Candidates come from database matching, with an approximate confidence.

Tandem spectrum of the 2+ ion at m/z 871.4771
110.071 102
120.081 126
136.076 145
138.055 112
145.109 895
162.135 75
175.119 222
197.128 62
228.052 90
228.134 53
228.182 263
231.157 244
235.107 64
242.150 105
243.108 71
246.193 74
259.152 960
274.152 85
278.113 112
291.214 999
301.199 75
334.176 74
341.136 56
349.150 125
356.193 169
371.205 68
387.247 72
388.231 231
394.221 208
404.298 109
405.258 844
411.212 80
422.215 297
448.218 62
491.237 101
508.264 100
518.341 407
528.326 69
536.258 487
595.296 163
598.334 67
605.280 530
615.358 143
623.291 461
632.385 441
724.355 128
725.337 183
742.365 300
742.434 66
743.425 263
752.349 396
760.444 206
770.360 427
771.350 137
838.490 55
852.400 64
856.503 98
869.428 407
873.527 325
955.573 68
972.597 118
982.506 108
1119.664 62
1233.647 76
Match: (itraq4)-NYNSFVLQNLNK(itraq4) (near certain, 99%)
Modified residues: an iTRAQ 4-plex tag on the N-terminus and an iTRAQ 4-plex tag on K12
Intensity explained: 81%
Species: Mus musculus
Assigned peaks:
y1: 291.21
y2: 405.26
y3: 518.34
y4: 632.39
y5: 760.44
y6: 873.53
y7: 972.60
y8: 1119.66
b1: 259.15
b2: 422.22
b3: 536.26
b4: 623.29
b5: 770.36
b6: 869.43
b7: 982.51
y2-H2O: 387.25
y2-NH3: 388.23
y4-NH3: 615.36
y6-NH3: 856.50
y7-NH3: 955.57
b4-H2O: 605.28
b5-H2O: 752.35
b6-NH3: 852.40
a1: 231.16
a2: 394.22
a3: 508.26
a4: 595.30
a5: 742.37
NL internal: 228.13
SF internal: 235.11
LQ internal: 242.15
QN internal: 243.11
YN internal: 278.11
SFV internal: 334.18
NSF internal: 349.15
LQN internal: 356.19
NSFV internal: 448.22
imm F: 120.08
imm Y: 136.08
whole tag: 145.11

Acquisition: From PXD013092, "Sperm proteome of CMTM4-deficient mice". The analysed material came from Mus musculus. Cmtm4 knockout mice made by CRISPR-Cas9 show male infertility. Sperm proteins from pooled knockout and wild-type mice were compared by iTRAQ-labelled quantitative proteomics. Sample conditions: material: sperm; itraq mix: Cmtm4 knockout and wild type. The protease used was trypsin. Measurements were performed with Q Exactive as the instrument.